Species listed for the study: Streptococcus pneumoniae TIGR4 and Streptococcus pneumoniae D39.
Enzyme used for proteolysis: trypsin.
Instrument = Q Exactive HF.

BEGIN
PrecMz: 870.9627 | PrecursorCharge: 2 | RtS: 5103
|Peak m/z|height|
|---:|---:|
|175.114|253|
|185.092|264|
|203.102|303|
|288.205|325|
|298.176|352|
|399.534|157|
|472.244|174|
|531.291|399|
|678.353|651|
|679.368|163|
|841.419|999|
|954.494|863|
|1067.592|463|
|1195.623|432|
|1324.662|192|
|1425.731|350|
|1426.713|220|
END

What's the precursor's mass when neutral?
1739.911 Da. Working: subtract the proton mass 1.00728 from the m/z, then multiply by 2.

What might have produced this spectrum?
{"TTITEQLLYFGGEIR": 0.99}

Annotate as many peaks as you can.
841.419 -> y7; 954.494 -> y8; 678.353 -> y6; 1067.592 -> y9; 1195.623 -> y10; 531.291 -> y5; 298.176 -> b3-H2O; 1425.731 -> y12; 288.205 -> y2; 203.102 -> b2; 185.092 -> b2-H2O; 1324.662 -> b12

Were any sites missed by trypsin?
It has none.

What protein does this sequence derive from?
Peptide chain release factor 3 (prfC, Q04M39, Streptococcus pneumoniae), residues 24 to 38.

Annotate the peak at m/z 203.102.
At m/z 203.102: b2, corresponding to the first 2 residues (TT), charge 1+.

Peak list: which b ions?
b2 and b12.